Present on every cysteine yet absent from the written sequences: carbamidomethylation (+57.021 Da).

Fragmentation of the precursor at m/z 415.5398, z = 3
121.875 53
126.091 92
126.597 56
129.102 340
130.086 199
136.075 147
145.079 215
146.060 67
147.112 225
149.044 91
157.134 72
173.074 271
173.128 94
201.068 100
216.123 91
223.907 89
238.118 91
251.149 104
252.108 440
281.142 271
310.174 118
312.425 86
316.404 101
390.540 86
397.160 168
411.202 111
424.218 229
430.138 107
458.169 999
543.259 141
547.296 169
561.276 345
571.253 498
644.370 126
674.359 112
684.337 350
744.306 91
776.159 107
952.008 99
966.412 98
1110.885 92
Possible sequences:
1. M(ox)VND(-h2o)LIHNYK, 85%
PTMs: oxidation on M1 and dehydration on D4 | Monoisotopic mass: 1243.6019 Da | Precursor mass error: -3.5 ppm | Intensity explained: 63% | Bond coverage: 6 of 9 | Organism: Flavobacterium johnsoniae | Precursor neutral mass: 1243.598 Da | Order not fixed by the main ion series: M1-D4
Peaks accounted for: 129.10 = y1-H2O, 130.09 = y1-NH3, 136.08 = immonium Y, 147.11 = y1, 251.15 = int. IH, 252.11 = int. HN, 281.14 = y4^2+, 310.17 = y2, 411.20 = b7^2+, 424.22 = y3, 458.17 = b4, 543.26 = a5, 561.28 = y4, 571.25 = b5, 674.36 = y5, 684.34 = b6

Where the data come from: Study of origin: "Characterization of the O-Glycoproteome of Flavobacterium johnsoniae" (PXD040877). The sample was obtained from Flavobacterium johnsoniae UW101. Digest: trypsin. These spectra were measured on Orbitrap Fusion Lumos.